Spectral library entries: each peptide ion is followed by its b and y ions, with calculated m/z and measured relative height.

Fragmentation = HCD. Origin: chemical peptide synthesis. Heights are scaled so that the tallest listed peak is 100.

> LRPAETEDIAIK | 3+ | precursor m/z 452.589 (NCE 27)
147.113 <30> "y1+",
219.645 <3> "b4++",
222.663 <2> "y4++",
260.197 <20> "y2+",
270.192 <36> "b2+",
280.176 <1> "y5++",
284.166 <31> "b5++",
331.234 <45> "y3+",
334.690 <19> "b6++",
344.697 <1> "y6++",
367.245 <1> "b3+",
395.221 <19> "y7++",
399.211 <5> "b7++",
438.282 <53> "b4+",
444.318 <31> "y4+",
456.725 <6> "b8++",
495.261 <2> "y9++",
513.267 <3> "b9++",
543.787 <8> "y10++",
548.785 <2> "b10++",
559.345 <98> "y5+",
567.325 <100> "b5+",
605.327 <1> "b11++",
621.838 <3> "y11++",
668.373 <24> "b6+",
688.388 <55> "y6+",
789.435 <41> "y7+",
797.415 <5> "b7+",
912.442 <11> "b8+",
918.478 <2> "y8+",
989.515 <1> "y9+",
1025.526 <1> "b9+",
1096.563 <3> "b10+"

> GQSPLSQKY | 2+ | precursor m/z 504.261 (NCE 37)
182.081 <16> "y1+",
186.087 <100> "b2+",
263.137 <1> "y4++",
273.119 <24> "b3+",
310.176 <48> "y2+",
319.679 <1> "y5++",
368.205 <24> "y6++",
370.172 <1> "b4+",
411.721 <2> "y7++",
438.235 <8> "y3+",
483.256 <1> "b5+",
525.267 <32> "y4+",
638.351 <11> "y5+",
735.404 <24> "y6+",
822.436 <15> "y7+"

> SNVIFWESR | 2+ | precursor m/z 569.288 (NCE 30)
175.119 <2> "y1+",
202.082 <90> "b2+",
262.151 <12> "y2+",
301.151 <54> "b3+",
362.674 <2> "y5++",
391.194 <8> "y3+",
414.235 <6> "b4+",
561.303 <1> "b5+",
577.273 <29> "y4+",
724.341 <100> "y5+",
747.382 <1> "b6+",
837.425 <76> "y6+",
936.494 <22> "y7+"

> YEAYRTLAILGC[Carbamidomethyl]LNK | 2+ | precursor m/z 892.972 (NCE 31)
147.113 <38> "y1+",
261.156 <70> "y2+",
293.113 <19> "b2+",
364.150 <11> "b3+",
374.240 <23> "y3+",
484.745 <8> "b8++",
534.270 <16> "y4+",
541.287 <11> "b9++",
591.292 <51> "y5+",
597.830 <6> "b10++",
683.315 <13> "b5+",
704.376 <42> "y6+",
711.400 <4> "y12++",
746.919 <28> "y13++",
784.362 <7> "b6+",
811.440 <8> "y14++",
817.460 <13> "y7+",
888.497 <12> "y8+",
897.446 <21> "b7+",
968.484 <56> "b8+",
1001.581 <4> "y9+",
1081.568 <100> "b9+",
1102.629 <8> "y10+",
1194.652 <60> "b10+",
1251.673 <49> "b11+",
1411.704 <43> "b12+",
1492.830 <5> "y13+",
1524.788 <27> "b13+",
1621.873 <2> "y14+",
1638.831 <20> "b14+"